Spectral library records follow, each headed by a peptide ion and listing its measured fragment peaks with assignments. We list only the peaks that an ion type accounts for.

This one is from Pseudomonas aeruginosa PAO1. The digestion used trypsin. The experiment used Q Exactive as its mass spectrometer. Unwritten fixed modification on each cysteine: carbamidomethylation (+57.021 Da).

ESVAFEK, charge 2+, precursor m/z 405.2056
72.081: 100 imm. V;
84.045: 13 imm. E-H2O;
84.081: 7 imm. K-NH3;
102.055: 12 a1+;
120.081: 8 imm. F;
129.102: 13 y1-H2O+;
130.086: 9 y1-NH3+;
147.113: 23 y1+;
189.087: 5 a2+;
199.072: 11 b2-H2O+;
217.082: 3 b2+;
258.145: 19 y2-H2O+;
276.155: 18 y2+;
298.140: 14 b3-H2O+;
369.174: 6 b4-H2O+;
423.224: 22 y3+;
494.262: 37 y4+;
593.330: 7 y5+
Probability correct: 99%

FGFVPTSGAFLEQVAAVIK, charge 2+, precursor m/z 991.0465
147.113: 5 y1+;
171.112: 5 internal VA;
181.097: 2 internal PT-H2O;
199.107: 7 internal PT;
205.097: 17 b2+;
216.098: 2 internal SGA;
242.149: 2 internal VAA;
260.196: 9 y2+;
268.128: 5 internal PTS-H2O;
286.140: 2 internal PTS;
304.166: 7 internal GFV;
352.165: 94 b3+;
359.264: 4 y3+;
414.199: 8 internal PTSGA;
423.238: 27 a4+;
430.301: 10 y4+;
451.234: 9 b4+;
501.340: 8 y5+;
561.268: 6 internal PTSGAF;
600.410: 4 y6+;
728.471: 8 y7+;
756.926: 2 y15-H2O++;
765.929: 28 y15++;
857.509: 11 y8+;
970.594: 12 y9+;
1117.662: 17 y10+;
1188.705: 6 y11+;
1245.714: 11 y12+;
1332.749: 16 y13+;
1433.798: 10 y14+;
1512.848: 4 y15-H2O+;
1530.851: 100 y15+;
1629.918: 2 y16+
Probability correct: 99%